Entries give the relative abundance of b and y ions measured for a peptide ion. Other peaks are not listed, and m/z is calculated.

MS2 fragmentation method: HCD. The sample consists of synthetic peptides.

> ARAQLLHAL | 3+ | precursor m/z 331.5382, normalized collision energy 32
132.102 26 y1
203.139 9 y2
228.146 100 b2
299.183 60 b3
340.198 79 y3
427.241 88 b4
453.282 37 y4
540.325 9 b5
566.366 9 y5
653.409 11 b6

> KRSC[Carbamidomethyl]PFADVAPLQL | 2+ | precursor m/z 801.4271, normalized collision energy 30
132.102 1 y1
260.160 31 y2
285.203 1 b2
373.245 5 y3
424.216 2 b7++
470.297 68 y4
481.729 10 b8++
531.263 8 b9++
532.266 5 b4
541.334 13 y5
566.782 18 b10++
615.308 16 b11++
671.850 17 b12++
735.880 29 b13++
776.387 4 b6
847.424 7 b7
962.451 28 b8
1061.520 18 b9
1070.588 1 y10
1132.557 100 b10
1342.694 12 b12

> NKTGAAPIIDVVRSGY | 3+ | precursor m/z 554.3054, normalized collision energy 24
182.081 15 y1
239.103 3 y2
243.145 7 b2
272.148 2 b6++
320.674 98 b7++
326.135 5 y3
340.690 6 y6++
344.193 2 b3
377.216 26 b8++
398.203 3 y7++
433.758 16 b9++
454.745 30 y8++
472.251 5 b5
482.236 22 y4
491.272 34 b10++
511.287 3 y9++
540.806 9 b11++
543.289 63 b6
559.814 25 y10++
581.304 79 y5
595.332 2 y11++
640.341 4 b7
668.391 12 b13++
680.373 36 y6
711.907 2 b14++
740.418 12 b15++
753.425 86 b8
795.400 100 y7
866.509 5 b9
908.484 39 y8
981.536 15 b10
1021.568 4 y9
1080.605 1 b11
1118.620 1 y10

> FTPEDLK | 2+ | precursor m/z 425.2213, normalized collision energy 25
147.113 2 y1
249.123 26 b2
260.197 14 y2
301.163 29 y5++
351.687 2 y6++
375.224 4 y3
504.266 2 y4
601.319 100 y5
702.367 6 y6

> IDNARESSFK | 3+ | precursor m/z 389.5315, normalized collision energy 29
147.113 19 y1
229.118 3 b2
294.181 6 y2
381.213 2 y3
412.717 4 y7++
468.245 3 y4
469.738 32 y8++
527.252 100 y9++
597.288 2 y5
753.389 1 y6
824.426 2 y7

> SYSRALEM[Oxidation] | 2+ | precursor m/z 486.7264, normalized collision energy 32
166.053 100 y1
295.096 8 y2
408.180 2 y3
494.236 7 b4
565.273 9 b5
635.318 3 y5
678.357 27 b6
807.400 25 b7
885.413 2 y7

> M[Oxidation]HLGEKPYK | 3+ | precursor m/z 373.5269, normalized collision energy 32
147.113 61 y1
204.118 43 y3++
268.166 3 y4++
285.102 49 b2
310.176 80 y2
361.198 9 y6++
398.186 21 b3
407.229 100 y3
417.740 9 y7++
455.207 13 b4
535.324 9 y4
584.250 9 b5
712.345 2 b6
721.388 15 y6
834.472 3 y7